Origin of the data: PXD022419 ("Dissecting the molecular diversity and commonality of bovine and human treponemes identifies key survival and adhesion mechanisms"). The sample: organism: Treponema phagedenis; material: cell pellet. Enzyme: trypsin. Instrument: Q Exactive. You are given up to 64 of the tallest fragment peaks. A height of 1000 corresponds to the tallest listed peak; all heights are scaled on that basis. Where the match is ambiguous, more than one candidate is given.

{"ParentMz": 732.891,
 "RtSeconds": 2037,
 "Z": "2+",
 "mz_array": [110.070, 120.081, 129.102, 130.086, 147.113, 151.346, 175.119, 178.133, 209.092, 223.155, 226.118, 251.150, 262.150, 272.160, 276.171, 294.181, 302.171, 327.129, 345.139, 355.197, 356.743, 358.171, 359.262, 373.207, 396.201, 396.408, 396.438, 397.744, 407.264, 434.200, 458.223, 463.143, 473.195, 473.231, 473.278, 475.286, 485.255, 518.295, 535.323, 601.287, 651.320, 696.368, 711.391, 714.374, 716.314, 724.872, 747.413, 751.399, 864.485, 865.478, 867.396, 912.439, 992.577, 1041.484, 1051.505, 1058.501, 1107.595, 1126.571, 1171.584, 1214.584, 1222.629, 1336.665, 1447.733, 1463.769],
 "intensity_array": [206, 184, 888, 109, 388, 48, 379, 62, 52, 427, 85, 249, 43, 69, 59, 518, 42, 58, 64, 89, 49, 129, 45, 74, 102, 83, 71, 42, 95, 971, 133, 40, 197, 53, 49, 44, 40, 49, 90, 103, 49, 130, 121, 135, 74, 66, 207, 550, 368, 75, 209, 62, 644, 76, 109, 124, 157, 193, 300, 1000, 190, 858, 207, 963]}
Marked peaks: 120.08 = imm(F) | 129.10 = y1-H2O | 130.09 = y1-NH3 | 147.11 = y1 | 226.12 = b2-NH3 | 276.17 = y2-H2O | 294.18 = y2 | 327.13 = int SEQ-H2O | 345.14 = int SEQ | 358.17 = b3 | 407.26 = y3 | 458.22 = int LSEQ | 473.20 = b4 | 518.30 = y4-NH3 | 535.32 = y4 | 601.29 = b5 | 651.32 = b11-NH3(2+) | 696.37 = b6-H2O | 714.37 = b6 | 751.40 = y6 | 864.49 = y7 | 912.44 = b8-H2O | 992.58 = y8 | 1041.48 = b9-NH3 | 1058.50 = b9 | 1107.60 = y9 | 1171.58 = b10 | 1222.63 = y10 | 1336.67 = y11
Top hit: KNDDKLSEQLFK, very strong
PTMs: none
Backbone bonds with an ion: 10 of 11
Source protein: Elongation factor G (fusA, A0A0B7GUM4)
Residues: 410-421
Measured neutral mass: 1463.767 Da
Order not shown by the fragments: S7-E8